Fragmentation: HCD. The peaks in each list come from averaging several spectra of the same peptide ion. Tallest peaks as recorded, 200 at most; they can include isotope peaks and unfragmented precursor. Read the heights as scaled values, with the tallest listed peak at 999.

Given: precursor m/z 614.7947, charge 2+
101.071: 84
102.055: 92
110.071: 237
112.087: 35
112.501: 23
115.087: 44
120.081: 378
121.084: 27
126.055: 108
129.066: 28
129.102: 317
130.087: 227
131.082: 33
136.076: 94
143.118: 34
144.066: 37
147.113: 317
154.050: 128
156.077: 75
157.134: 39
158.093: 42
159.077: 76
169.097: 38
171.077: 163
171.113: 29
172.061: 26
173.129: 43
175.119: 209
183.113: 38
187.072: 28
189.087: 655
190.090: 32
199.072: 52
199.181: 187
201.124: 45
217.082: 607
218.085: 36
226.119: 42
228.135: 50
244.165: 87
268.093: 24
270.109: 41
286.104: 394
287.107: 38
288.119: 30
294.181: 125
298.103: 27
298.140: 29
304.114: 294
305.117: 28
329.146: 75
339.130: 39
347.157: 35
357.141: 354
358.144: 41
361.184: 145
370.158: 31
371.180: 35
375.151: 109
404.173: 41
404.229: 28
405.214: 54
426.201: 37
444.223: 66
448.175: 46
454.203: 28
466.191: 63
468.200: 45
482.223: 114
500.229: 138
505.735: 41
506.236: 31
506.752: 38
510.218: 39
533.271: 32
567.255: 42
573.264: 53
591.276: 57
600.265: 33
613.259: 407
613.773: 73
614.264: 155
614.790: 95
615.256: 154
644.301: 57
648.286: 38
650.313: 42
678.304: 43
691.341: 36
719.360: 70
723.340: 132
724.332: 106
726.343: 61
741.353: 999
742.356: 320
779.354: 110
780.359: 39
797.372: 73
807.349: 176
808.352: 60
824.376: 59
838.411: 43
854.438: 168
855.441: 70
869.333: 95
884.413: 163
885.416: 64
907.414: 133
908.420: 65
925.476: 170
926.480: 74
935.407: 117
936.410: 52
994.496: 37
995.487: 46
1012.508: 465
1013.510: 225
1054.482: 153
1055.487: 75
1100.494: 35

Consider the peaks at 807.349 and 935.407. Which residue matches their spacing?
The difference is 128.058, which corresponds to glutamine (Q), residue mass 128.059.

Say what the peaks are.
101.071 imm(Q), 102.055 imm(E), 120.081 imm(F), 121.084 imm(F) M+1, 129.102 y1-H2O, 130.087 y1-NH3, 131.082 internal-SA-CO, 147.113 y1, 159.077 internal-SA, 169.097 internal-PA, 189.087 a2, 190.090 a2 M+1, 199.072 b2-H2O, 217.082 b2, 218.085 b2 M+1, 270.109 internal-ESA-H2O, 286.104 b3-H2O, 287.107 b3-H2O M+1, 288.119 internal-ESA, 294.181 y2, 304.114 b3, 305.117 b3 M+1, 347.157 a4, 357.141 b4-H2O, 358.144 b4-H2O M+1, 371.180 y6++, 375.151 b4, 404.229 y3-H2O, 405.214 y3-NH3, 448.175 internal-PAE(na)Q, 506.752 y9++, 573.264 y4, 614.790 p++, 644.301 y5, 723.340 y6-H2O, 724.332 y6-NH3, 741.353 y6, 742.356 y6 M+1, 779.354 a8, 780.359 a8 M+1, 807.349 b8, 808.352 b8 M+1, 854.438 y7, 855.441 y7 M+1, 907.414 a9, 908.420 a9 M+1, 925.476 y8, 926.480 y8 M+1, 935.407 b9, 936.410 b9 M+1, 994.496 y9-H2O, 995.487 y9-NH3, 1012.508 y9, 1013.510 y9 M+1

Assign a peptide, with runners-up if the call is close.
SESAIPAEQFK + a sodium ion in place of a proton (+21.982 Da) (site open)
Confidence: 99%
Other possibilities: -